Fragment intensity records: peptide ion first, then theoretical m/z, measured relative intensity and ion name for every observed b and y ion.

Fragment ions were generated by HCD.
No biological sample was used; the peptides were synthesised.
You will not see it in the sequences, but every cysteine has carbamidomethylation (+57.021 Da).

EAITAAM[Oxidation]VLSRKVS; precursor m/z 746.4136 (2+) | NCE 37
m=201.0870 h=1.00 "b2"
m=314.1711 h=0.19 "b3"
m=415.2187 h=0.08 "b4"
m=486.2558 h=0.05 "b5"
m=503.7893 h=0.08 "y9++"
m=539.3079 h=0.06 "y10++"
m=576.3464 h=0.06 "y5"
m=589.8317 h=0.07 "y11++"
m=788.4988 h=0.08 "y7"
m=1006.5714 h=0.14 "y9"
m=1077.6085 h=0.18 "y10"
m=1178.6561 h=0.16 "y11"

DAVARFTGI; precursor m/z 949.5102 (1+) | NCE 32
m=187.0713 h=0.05 "b2"
m=286.1397 h=0.19 "b3"
m=290.1711 h=0.01 "y3"
m=357.1768 h=0.07 "b4"
m=437.2395 h=0.04 "y4"
m=513.2780 h=0.20 "b5"
m=593.3406 h=0.04 "y5"
m=660.3464 h=0.03 "b6"
m=664.3777 h=0.03 "y6"
m=761.3940 h=0.03 "b7"
m=763.4461 h=0.02 "y7"
m=818.4155 h=0.05 "b8"
m=834.4832 h=1.00 "y8"

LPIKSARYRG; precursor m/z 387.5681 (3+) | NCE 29
m=211.1441 h=0.04 "b2"
m=355.1906 h=0.03 "y6++"
m=419.2381 h=0.33 "y7++"
m=475.7802 h=0.50 "y8++"
m=524.3065 h=1.00 "y9++"

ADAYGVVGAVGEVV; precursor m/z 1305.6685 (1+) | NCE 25
m=217.1547 h=0.02 "y2"
m=403.2187 h=0.03 "y4"
m=478.1932 h=0.06 "b5"
m=502.2871 h=0.05 "y5"
m=573.3243 h=0.06 "y6"
m=577.2617 h=0.46 "b6"
m=630.3457 h=0.23 "y7"
m=676.3301 h=0.47 "b7"
m=729.4141 h=0.26 "y8"
m=733.3515 h=0.32 "b8"
m=804.3887 h=1.00 "b9"
m=903.4570 h=0.74 "b10"
m=960.4785 h=0.15 "b11"
m=1048.5674 h=0.03 "y11"
m=1089.5211 h=0.45 "b12"
m=1119.6045 h=0.03 "y12"
m=1188.5895 h=0.29 "b13"

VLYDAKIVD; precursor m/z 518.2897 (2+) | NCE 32
m=134.0448 h=0.15 "y1"
m=213.1598 h=1.00 "b2"
m=233.1132 h=0.10 "y2"
m=346.1973 h=0.04 "y3"
m=376.2231 h=0.04 "b3"
m=412.2134 h=0.05 "y7++"
m=468.7555 h=0.02 "y8++"
m=474.2922 h=0.25 "y4"
m=491.2500 h=0.05 "b4"
m=545.3293 h=0.42 "y5"
m=562.2871 h=0.10 "b5"
m=660.3563 h=0.50 "y6"
m=690.3821 h=0.88 "b6"
m=803.4662 h=0.36 "b7"
m=823.4196 h=1.00 "y7"
m=902.5346 h=0.03 "b8"
m=936.5037 h=0.16 "y8"

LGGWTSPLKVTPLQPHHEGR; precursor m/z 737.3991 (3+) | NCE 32
m=171.1128 h=0.07 "b2"
m=175.1190 h=0.04 "y1"
m=228.1343 h=0.09 "b3"
m=232.1404 h=0.12 "y2"
m=249.6246 h=0.01 "y4++"
m=318.1541 h=0.07 "y5++"
m=361.1830 h=0.08 "y3"
m=366.6805 h=0.32 "y6++"
m=414.2136 h=0.07 "b4"
m=498.2419 h=0.24 "y4"
m=515.2612 h=0.05 "b5"
m=535.7781 h=0.12 "y9++"
m=570.8242 h=0.04 "b11++"
m=586.3020 h=0.07 "y10++"
m=602.2933 h=0.04 "b6"
m=619.3506 h=0.03 "b12++"
m=635.3008 h=0.12 "y5"
m=635.8362 h=0.03 "y11++"
m=699.8837 h=0.14 "y12++"
m=732.3536 h=1.00 "y6"
m=756.4257 h=0.03 "y13++"
m=804.9521 h=0.31 "y14++"
m=812.4301 h=0.01 "b8"
m=848.4681 h=0.18 "y15++"
m=860.4122 h=0.14 "y7"
m=898.9919 h=0.20 "y16++"
m=940.5251 h=0.03 "b9"
m=973.4962 h=0.05 "y8"
m=992.0316 h=0.03 "y17++"
m=1020.5423 h=0.04 "y18++"
m=1039.5935 h=0.05 "b10"
m=1049.0531 h=0.12 "y19++"
m=1070.5490 h=0.41 "y9"
m=1140.6411 h=0.11 "b11"
m=1171.5967 h=0.18 "y10"
m=1270.6650 h=0.11 "y11"
m=1350.7780 h=0.05 "b13"
m=1478.8365 h=0.04 "b14"

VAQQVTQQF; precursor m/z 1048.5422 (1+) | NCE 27
m=166.0863 h=0.03 "y1"
m=171.1128 h=0.04 "b2"
m=294.1448 h=0.25 "y2"
m=299.1714 h=0.26 "b3"
m=422.2034 h=0.19 "y3"
m=427.2299 h=1.00 "b4"
m=523.2511 h=0.19 "y4"
m=526.2984 h=0.96 "b5"
m=622.3195 h=0.13 "y5"
m=627.3461 h=0.34 "b6"
m=750.3781 h=0.10 "y6"
m=755.4046 h=0.42 "b7"
m=878.4366 h=0.07 "y7"
m=883.4632 h=0.37 "b8"

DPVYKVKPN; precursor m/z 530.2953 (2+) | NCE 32
m=213.0870 h=0.37 "b2"
m=230.1135 h=0.50 "y2"
m=312.1554 h=0.30 "b3"
m=358.2085 h=0.18 "y3"
m=374.7213 h=0.06 "y6++"
m=424.2554 h=0.08 "y7++"
m=457.2769 h=0.16 "y4"
m=464.2686 h=0.16 "b8++"
m=472.7818 h=1.00 "y8++"
m=475.2187 h=0.11 "b4"
m=585.3719 h=0.28 "y5"
m=603.3137 h=0.03 "b5"
m=702.3821 h=0.08 "b6"
m=748.4352 h=0.65 "y6"
m=830.4771 h=0.06 "b7"
m=847.5036 h=0.14 "y7"

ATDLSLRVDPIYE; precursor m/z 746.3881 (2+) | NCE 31
m=148.0604 h=0.16 "y1"
m=173.0921 h=0.04 "b2"
m=288.1190 h=0.12 "b3"
m=311.1237 h=1.00 "y2"
m=401.2031 h=0.02 "b4"
m=486.2614 h=0.07 "b9++"
m=488.2351 h=0.02 "b5"
m=521.2606 h=0.13 "y4"
m=534.7878 h=0.14 "b10++"
m=591.3299 h=0.04 "b11++"
m=672.8615 h=0.02 "b12++"
m=757.4203 h=0.06 "b7"
m=856.4887 h=0.05 "b8"
m=891.4570 h=0.04 "y7"
m=971.5156 h=0.56 "b9"
m=1004.5411 h=0.05 "y8"
m=1068.5684 h=0.14 "b10"
m=1091.5731 h=0.11 "y9"
m=1181.6525 h=0.77 "b11"
m=1204.6572 h=0.03 "y10"
m=1319.6842 h=0.05 "y11"
m=1344.7158 h=0.06 "b12"

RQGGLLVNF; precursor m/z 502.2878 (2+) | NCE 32
m=166.0863 h=0.25 "y1"
m=280.1292 h=0.25 "y2"
m=313.1927 h=0.02 "b6++"
m=399.2099 h=0.03 "b4"
m=512.2939 h=0.38 "b5"
m=625.3780 h=1.00 "b6"
m=724.4464 h=0.60 "b7"
m=838.4894 h=0.22 "b8"

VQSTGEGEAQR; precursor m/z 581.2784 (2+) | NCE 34
m=175.1190 h=0.12 "y1"
m=228.1343 h=0.25 "b2"
m=303.1775 h=0.02 "y2"
m=315.1663 h=0.03 "b3"
m=374.2146 h=0.06 "y3"
m=560.2787 h=0.23 "y5"
m=689.3213 h=0.06 "y6"
m=746.3428 h=0.21 "y7"
m=847.3904 h=0.22 "y8"
m=934.4225 h=1.00 "y9"
m=1062.4811 h=0.02 "y10"

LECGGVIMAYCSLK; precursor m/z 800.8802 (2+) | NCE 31
m=147.1128 h=0.08 "y1"
m=243.1339 h=0.25 "b2"
m=260.1969 h=0.02 "y2"
m=347.2289 h=0.14 "y3"
m=403.1646 h=0.10 "b3"
m=460.1860 h=0.01 "b4"
m=507.2596 h=0.29 "y4"
m=517.2075 h=0.06 "b5"
m=616.2759 h=0.11 "b6"
m=670.3229 h=0.30 "y5"
m=679.8169 h=0.02 "y12++"
m=729.3600 h=0.02 "b7"
m=741.3600 h=0.43 "y6"
m=872.4005 h=0.76 "y7"
m=985.4846 h=1.00 "y8"
m=1084.5530 h=0.15 "y9"
m=1141.5745 h=0.22 "y10"
m=1198.5958 h=0.41 "y11"
m=1358.6266 h=0.24 "y12"